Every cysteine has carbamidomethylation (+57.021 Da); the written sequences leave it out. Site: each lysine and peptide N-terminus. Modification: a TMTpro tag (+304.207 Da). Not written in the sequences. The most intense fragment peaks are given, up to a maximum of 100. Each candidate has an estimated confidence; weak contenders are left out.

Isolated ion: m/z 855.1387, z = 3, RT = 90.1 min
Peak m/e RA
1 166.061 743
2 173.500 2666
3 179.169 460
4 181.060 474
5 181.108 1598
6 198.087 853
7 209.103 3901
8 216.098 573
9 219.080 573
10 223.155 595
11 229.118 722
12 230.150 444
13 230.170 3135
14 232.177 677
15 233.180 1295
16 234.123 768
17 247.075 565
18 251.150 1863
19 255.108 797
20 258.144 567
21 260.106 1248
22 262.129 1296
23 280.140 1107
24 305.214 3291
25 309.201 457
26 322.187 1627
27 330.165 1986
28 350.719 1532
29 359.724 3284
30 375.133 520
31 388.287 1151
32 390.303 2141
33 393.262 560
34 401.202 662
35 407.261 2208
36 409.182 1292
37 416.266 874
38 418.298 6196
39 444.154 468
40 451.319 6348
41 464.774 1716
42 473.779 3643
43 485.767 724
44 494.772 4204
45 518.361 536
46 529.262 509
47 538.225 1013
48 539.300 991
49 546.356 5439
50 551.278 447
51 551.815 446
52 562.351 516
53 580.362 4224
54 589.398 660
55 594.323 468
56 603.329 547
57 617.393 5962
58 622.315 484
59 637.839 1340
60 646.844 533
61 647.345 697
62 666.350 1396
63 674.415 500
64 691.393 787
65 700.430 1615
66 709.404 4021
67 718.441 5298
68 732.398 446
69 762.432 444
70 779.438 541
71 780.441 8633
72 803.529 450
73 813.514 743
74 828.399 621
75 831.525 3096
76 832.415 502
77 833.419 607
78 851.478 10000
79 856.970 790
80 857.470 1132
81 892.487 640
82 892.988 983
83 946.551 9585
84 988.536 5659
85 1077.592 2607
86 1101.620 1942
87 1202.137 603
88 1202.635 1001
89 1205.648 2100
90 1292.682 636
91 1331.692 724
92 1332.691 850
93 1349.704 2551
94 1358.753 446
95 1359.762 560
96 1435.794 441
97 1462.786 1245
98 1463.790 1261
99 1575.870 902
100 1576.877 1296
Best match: LQATLDMQSGIIHAAEEK
Estimated probability: 0.99
Chemical formula: C99[13C]14H189N25[15N]4O35S; Calculated mass: 2562.3973 Da; Precursor error: -1.2 ppm; Bonds covered: 17 of 17
Fragment ions: 181.11 is internal HA-CO, 198.09 is internal QS-H2O, 209.10 is internal HA, 216.10 is internal QS, 219.08 is internal DM-CO, 223.16 is internal IH-CO, 229.12 is internal LD, 247.08 is internal DM, 251.15 is internal IH, 258.14 is internal SGI, 260.11 is internal MQ, 280.14 is internal HAA, 305.21 is whole tag, 322.19 is internal IHA, 330.17 is internal TLD, 375.13 is internal DMQ, 390.30 is a1, 401.20 is internal ATLD, 409.18 is internal HAAE, 418.30 is b1, 451.32 is y1, 485.77 is y6-H2O(2+), 494.77 is y6(2+), 518.36 is a2, 546.36 is b2, 562.35 is y2-H2O, 580.36 is y2, 589.40 is a3, 617.39 is b3, 691.39 is y3-H2O, 700.43 is b4-H2O, 709.40 is y3, 718.44 is b4, 762.43 is y4-H2O, 780.44 is y4, 803.53 is a5, 813.51 is b5-H2O, 831.53 is b5, 851.48 is y5, 856.97 is b13(2+), 857.47 is b13(2+)+i, 892.49 is b14(2+), 892.99 is b14(2+)+i, 946.55 is b6, 988.54 is y6, 1077.59 is b7, 1101.62 is y7, 1205.65 is b8, 1292.68 is b9, 1331.69 is b10-H2O, 1332.69 is b10-H2O+i, 1349.70 is b10, 1358.75 is y10, 1359.76 is y10+i, 1462.79 is b11, 1463.79 is b11+i, 1575.87 is b12, 1576.88 is b12+i

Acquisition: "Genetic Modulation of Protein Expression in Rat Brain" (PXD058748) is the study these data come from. The sample material stems from Rattus norvegicus. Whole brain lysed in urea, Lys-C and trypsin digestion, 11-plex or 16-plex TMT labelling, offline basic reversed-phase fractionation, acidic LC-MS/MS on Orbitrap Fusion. Sample details: material: whole brain. The proteins underwent trypsin digestion. Mass spectrometer: Orbitrap Fusion. Fragmentation method: HCD.